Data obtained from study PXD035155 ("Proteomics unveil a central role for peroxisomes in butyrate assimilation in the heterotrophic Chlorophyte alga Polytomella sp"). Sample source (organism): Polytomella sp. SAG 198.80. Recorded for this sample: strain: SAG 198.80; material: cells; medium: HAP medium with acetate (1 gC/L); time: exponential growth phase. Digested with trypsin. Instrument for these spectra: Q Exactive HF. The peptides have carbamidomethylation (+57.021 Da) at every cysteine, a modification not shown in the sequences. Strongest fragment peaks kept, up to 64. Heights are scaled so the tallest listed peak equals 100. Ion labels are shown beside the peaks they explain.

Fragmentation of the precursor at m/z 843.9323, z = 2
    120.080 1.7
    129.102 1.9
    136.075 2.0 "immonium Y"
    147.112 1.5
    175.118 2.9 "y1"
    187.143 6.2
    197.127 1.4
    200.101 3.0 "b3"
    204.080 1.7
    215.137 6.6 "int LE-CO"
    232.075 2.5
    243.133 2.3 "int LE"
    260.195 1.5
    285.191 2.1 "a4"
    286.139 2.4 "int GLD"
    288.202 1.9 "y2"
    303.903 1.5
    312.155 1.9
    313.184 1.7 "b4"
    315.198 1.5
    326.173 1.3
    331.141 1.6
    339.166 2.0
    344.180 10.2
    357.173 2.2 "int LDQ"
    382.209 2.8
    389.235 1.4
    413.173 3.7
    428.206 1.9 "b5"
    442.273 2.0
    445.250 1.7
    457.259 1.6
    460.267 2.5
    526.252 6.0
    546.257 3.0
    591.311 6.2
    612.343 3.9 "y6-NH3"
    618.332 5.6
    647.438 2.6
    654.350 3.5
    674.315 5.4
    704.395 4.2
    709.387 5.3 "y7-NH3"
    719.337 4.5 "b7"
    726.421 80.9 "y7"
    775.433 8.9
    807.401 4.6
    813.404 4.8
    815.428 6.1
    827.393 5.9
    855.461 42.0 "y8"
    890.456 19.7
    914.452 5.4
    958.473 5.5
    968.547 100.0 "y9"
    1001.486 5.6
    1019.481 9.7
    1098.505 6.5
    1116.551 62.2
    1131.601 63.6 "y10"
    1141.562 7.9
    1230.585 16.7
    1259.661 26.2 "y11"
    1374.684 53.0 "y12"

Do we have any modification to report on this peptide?
None to report.

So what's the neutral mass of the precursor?
The expression (m/z − 1.00728) × 2 evaluates to 1685.850 Da.

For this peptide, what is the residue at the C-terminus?
Arginine [R].

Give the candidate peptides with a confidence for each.
AAGLDQYLEPNGLGLR
Conf.: 0.90

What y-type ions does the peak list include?
y1, y2, y7, y8, y9, y10, y11 and y12.

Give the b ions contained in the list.
b3, b4, b5 and b7.